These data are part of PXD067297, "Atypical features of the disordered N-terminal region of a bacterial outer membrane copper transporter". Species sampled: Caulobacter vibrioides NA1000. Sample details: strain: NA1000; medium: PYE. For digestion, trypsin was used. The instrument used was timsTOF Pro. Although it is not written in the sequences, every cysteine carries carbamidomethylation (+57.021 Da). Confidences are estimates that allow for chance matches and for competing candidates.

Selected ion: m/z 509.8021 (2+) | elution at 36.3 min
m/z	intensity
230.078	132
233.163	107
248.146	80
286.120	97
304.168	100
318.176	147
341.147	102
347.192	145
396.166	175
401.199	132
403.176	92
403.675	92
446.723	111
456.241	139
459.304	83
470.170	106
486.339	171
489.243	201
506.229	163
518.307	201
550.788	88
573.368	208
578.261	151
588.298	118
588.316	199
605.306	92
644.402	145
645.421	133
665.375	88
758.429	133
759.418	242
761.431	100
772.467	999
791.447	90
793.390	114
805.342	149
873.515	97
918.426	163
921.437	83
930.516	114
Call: VFGAASLVVR
Conf.: 0.99
Modified residues: none | Molecular formula: C47H79N13O12 | Mass error: -7.3 ppm | Explained intensity: 27% | Bonds covered: 5 of 9
Matched peaks:
* 304.168 = b3
* 486.339 = y4
* 573.368 = y5
* 644.402 = y6
* 772.467 = y8